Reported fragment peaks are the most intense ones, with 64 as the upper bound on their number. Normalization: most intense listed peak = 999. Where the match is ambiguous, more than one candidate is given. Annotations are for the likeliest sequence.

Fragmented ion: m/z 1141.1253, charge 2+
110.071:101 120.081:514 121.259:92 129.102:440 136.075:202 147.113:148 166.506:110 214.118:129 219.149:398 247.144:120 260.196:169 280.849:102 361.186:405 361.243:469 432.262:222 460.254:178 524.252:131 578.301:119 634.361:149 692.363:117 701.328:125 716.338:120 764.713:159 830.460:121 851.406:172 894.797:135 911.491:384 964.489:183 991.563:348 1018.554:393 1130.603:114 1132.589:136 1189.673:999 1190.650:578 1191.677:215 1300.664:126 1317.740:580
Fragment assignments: 147.113 y1 | 260.196 y2 | 361.243 y3 | 634.361 y5 | 991.563 y8 | 1189.673 y10 | 911.491 y16^2 | 247.144 b2 | 361.186 b4 | 460.254 b5 | 851.406 b9 | 964.489 b10 | 129.102 y1-H2O | 219.149 a2 | 432.262 a5 | 214.118 VGG internal | 716.338 PTPFLC[Carbamidomethyl] internal | 120.081 imm. F | 136.075 imm. Y
Assignment: FVGGVYGGNIKPTPFLC[Carbamidomethyl]LTLK
Confidence in the match: confident, 99%
PTMs: carbamidomethylation on C17
Chemical formula: C108H169N25O27S
Intensity explained: 62%
Bonds covered: 11 of 20
Protein: Pre-mRNA-splicing factor 38A (Prpf38a, Q4FK66)
Organism: Mus musculus
Neutral mass: 2280.236 Da
Residues whose order the peaks leave open: F1-V2, Y6-N9, P12-T13, P14-L16, C17-L18

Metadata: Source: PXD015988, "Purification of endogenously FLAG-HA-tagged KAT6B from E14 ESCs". The sample comes from Mus musculus. Endogenous KAT6B was tagged at its N-terminus with FLAG-HA by CRISPR editing in mouse E14 embryonic stem cells, and KAT6B with its associated proteins was purified from nuclear extract by anti-FLAG affinity purification to identify interaction partners. Three replicate purifications were analysed. Sample details: strain: E14 embryonic stem cells; material: nuclear extract; genotype: endogenous N-terminal FLAG-HA-tagged Kat6b; treatment: FLAG affinity purification, bait KAT6B; extract: anti-FLAG pull-down eluate, in-gel trypsin digest. Digestion of the proteins employed trypsin. MS instrument: Orbitrap Fusion Lumos | fragmentation: HCD.